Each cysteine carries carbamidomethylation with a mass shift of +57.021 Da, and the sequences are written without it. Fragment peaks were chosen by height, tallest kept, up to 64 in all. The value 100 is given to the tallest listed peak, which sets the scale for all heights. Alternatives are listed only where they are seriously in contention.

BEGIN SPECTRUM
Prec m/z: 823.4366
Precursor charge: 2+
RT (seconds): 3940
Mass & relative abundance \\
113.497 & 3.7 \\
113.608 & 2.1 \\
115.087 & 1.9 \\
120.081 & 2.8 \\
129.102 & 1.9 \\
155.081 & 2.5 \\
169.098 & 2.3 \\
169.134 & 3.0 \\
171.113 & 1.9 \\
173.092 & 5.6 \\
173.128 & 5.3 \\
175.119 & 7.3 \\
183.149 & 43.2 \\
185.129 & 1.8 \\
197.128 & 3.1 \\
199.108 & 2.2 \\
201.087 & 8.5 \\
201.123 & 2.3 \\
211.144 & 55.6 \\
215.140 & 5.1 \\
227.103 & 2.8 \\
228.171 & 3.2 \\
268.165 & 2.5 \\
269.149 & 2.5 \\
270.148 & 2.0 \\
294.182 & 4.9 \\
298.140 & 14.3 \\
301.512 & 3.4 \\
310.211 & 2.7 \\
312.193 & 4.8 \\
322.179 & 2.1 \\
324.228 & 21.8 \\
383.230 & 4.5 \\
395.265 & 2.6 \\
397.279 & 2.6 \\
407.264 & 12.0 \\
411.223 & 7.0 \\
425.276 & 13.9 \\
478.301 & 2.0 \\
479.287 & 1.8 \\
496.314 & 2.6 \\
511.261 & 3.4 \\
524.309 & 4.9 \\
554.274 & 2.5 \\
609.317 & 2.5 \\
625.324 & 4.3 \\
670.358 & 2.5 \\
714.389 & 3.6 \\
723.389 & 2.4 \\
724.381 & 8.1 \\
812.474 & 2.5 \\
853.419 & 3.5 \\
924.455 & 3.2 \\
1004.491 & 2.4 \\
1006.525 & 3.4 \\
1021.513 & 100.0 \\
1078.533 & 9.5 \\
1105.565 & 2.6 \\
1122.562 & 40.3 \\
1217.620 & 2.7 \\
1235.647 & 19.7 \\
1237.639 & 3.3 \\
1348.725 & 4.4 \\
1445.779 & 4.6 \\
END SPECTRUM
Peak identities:
- y9, 1021.51
- internal-PL, 211.14
- internal-PL-CO, 183.15
- y10, 1122.56
- internal-PLL, 324.23
- y11, 1235.65
- b3, 298.14
- internal-PLLT, 425.28
- b2, 201.09
- y6, 724.38
- y1, 175.12
- b4, 411.22
- a2, 173.09
- internal-LT, 215.14
- internal-LTP-H2O, 294.18
- b5, 524.31
- internal-LTP, 312.19
- y13, 1445.78
- a4, 383.23
- y12, 1348.73
- y13-H2O^2+, 714.39
- y7, 853.42
- y9^2+, 511.26
- y8, 924.46
- internal-LT-H2O, 197.13
- internal-EP, 227.10
- Imm-F, 120.08
- a5, 496.31
- y11-H2O^2+, 609.32
- y4, 554.27
- y9-NH3, 1004.49
- y13^2+, 723.39
- internal-PA, 169.10
- internal-TP, 199.11
- a3, 270.15
- internal-VA, 171.11
Call: AEPLLTPAEVATMFR (0.99)
Modified residues: none; Chemical formula: C74H120N18O22S; Matched intensity: 82%; Bond coverage: 10 of 14; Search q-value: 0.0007

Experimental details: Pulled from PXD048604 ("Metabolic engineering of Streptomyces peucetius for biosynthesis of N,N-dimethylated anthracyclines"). Sampled organism(s): Streptomyces peucetius subsp. caesius. The peptides result from digestion with trypsin. The spectra come from Q Exactive HF, and fragmentation was by HCD.